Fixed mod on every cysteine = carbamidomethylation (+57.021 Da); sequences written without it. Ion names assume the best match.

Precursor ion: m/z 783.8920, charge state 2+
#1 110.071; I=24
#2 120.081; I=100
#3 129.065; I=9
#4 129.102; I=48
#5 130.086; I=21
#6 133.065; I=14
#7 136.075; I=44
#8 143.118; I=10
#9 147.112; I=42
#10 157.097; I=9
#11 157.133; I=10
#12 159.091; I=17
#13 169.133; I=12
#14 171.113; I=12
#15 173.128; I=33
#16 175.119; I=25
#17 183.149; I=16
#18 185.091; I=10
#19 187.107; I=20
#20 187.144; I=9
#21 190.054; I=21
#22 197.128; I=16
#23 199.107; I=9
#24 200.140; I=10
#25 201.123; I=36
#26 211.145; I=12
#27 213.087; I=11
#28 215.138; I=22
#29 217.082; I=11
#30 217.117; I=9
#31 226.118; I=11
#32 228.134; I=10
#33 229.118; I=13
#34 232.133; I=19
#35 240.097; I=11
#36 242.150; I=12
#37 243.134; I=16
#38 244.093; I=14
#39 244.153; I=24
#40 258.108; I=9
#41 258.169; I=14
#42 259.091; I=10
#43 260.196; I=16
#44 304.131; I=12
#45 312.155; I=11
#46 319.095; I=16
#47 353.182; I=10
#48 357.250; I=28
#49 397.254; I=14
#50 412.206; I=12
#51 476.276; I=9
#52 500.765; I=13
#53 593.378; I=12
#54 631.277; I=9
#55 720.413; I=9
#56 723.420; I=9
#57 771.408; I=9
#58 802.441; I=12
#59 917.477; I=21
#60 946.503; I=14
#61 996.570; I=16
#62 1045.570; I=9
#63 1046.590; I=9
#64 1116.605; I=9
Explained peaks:
147.112,y1
260.196,y2
476.276,y4
946.503,y8
1045.570,y9
1116.605,y10
157.097,b2
304.131,b3
130.086,y1-NH3
129.102,a2
Leading candidate: GVM[+15.9949]M[+15.9949]AVEEVISELK
P(correct): 0.99
Mass error: +0.9 ppm
Matched intensity: 17%
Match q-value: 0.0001
From protein: 60 kDa heat shock protein, mitochondrial (hspd1, Q803B0)
Taxon: Danio rerio
Measured neutral mass: 1565.769 Da
Stretches of unproven order: G1-V2, E7-I10, S11-E12

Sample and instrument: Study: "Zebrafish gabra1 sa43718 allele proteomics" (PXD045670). The origin of the sample is Danio rerio. Sample conditions: material: whole brain homogenate. Proteins were subjected to digestion with trypsin. The peptides were measured on Q Exactive.